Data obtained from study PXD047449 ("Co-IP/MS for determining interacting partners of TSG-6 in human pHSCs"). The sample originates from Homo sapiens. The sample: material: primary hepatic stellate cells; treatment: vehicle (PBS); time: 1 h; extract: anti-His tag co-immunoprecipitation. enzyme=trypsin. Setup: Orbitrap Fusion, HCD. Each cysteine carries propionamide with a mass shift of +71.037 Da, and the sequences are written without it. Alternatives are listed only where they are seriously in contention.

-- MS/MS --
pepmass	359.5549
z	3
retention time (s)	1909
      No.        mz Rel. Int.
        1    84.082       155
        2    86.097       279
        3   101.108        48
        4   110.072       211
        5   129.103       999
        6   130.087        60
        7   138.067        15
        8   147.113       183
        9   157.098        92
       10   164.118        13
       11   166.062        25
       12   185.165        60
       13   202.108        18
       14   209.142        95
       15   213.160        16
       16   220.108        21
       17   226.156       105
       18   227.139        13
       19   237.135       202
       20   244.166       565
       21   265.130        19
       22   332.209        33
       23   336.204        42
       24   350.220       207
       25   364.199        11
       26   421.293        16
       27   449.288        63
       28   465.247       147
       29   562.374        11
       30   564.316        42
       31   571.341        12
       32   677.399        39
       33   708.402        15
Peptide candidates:
1. GVIVHVIDPK, 99%
Elemental formula: C50H85N13O13; Calculated mass: 1075.6390 Da; Precursor mass error: +3.6 ppm; Bond coverage: 5 of 9; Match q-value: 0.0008; Protein: Cell migration-inducing and hyaluronan-binding protein (CEMIP, Q8WUJ3); Protein positions: 188-197; Taxon: Homo sapiens; Neutral mass: 1075.643 Da; Residues the ladder does not order: G1-V2, I3-V4, V6-D8
Marked peaks:
129.103  a2
244.166  y2
86.097  immonium L/I
110.072  immonium H
350.220  internal-IVH
237.135  internal-VH
147.113  y1
84.082  immonium K-NH3
465.247  internal-HVID
226.156  y2-H2O
209.142  internal-VH-CO
157.098  b2
449.288  internal-VIVH
185.165  internal-VI-CO
130.087  y1-NH3
101.108  immonium K
336.204  internal-VHV
213.160  internal-VI
708.402  y6
227.139  y2-NH3
571.341  y5